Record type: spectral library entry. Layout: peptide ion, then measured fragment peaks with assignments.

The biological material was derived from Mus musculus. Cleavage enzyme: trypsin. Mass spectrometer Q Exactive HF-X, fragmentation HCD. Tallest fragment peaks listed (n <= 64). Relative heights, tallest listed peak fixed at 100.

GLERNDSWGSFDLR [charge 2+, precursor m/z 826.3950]
(120.081,9) "immonium F"
(129.102,6)
(143.118,4) "a2"
(147.112,2)
(158.092,2) "y1-NH3"
(159.092,1) "immonium W"
(171.113,3) "b2"
(172.072,3)
(175.119,12) "y1"
(201.124,1)
(216.843,2)
(216.869,4)
(242.151,1)
(244.166,3)
(269.126,2)
(271.175,4) "y2-NH3"
(288.203,100) "y2"
(302.806,1)
(319.140,9)
(320.122,2)
(386.208,1) "y3-NH3"
(403.231,2) "y3"
(456.256,2) "b4"
(532.307,2)
(588.307,1)
(645.393,2)
(668.303,3) "b6-NH3"
(670.308,2)
(676.823,6) "y11++"
(682.800,2) "b12++"
(684.343,1)
(685.325,20) "b6"
(694.354,4) "y6"
(772.361,2) "b7"
(797.377,1)
(800.392,1)
(805.380,2)
(808.874,4)
(817.391,7) "precursor-H2O++"
(817.886,10) "precursor-NH3++"
(829.434,2)
(871.420,1)
(880.435,3) "y7"
(944.528,2)
(958.441,3) "b8"
(959.480,1)
(967.465,17) "y8"
(1014.535,2)
(1015.476,2)
(1046.580,2)
(1065.447,2)
(1079.570,1)
(1082.488,3) "y9"
(1102.494,2) "b10"
(1119.533,2)
(1196.531,5) "y10"
(1250.542,1)
(1267.571,1)
(1292.596,2)
(1346.573,1) "b12-H2O"
(1347.559,1) "b12-NH3"
(1364.588,60) "b12"
(1477.678,2) "b13"
(1495.686,2)
Reliability: high, 99%

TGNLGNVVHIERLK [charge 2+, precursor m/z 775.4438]
(110.072,29) "immonium H"
(129.103,63) "y1-H2O"
(130.087,16) "y1-NH3"
(136.076,100)
(136.678,15)
(147.113,34) "y1"
(159.077,27) "b2"
(160.252,15)
(166.098,17)
(184.338,15)
(216.098,21)
(217.374,100)
(258.145,20)
(273.120,63) "b3"
(283.106,21)
(315.167,21)
(338.220,17)
(354.177,26)
(361.149,16)
(385.090,94)
(409.948,20)
(410.004,20)
(416.300,19) "y3"
(540.247,25) "b6-NH3"
(545.339,19) "y4"
(564.250,17)
(582.841,21) "y10++"
(595.338,19)
(631.829,24)
(640.284,18)
(658.427,24) "y5"
(681.347,15)
(686.025,20)
(686.354,22)
(689.433,21)
(692.831,16)
(709.870,54)
(716.015,17)
(730.394,23)
(743.900,32)
(759.401,29)
(759.907,36)
(766.423,27)
(766.931,58) "precursor-NH3++"
(794.934,26)
(795.476,74) "y6"
(838.437,52)
(883.505,44)
(892.438,23)
(894.550,50) "y7"
(973.502,28)
(993.620,26) "y8"
(1161.595,33)
(1164.695,37) "y10"
(1262.646,49)
(1418.728,30)
Reliability: high, 99%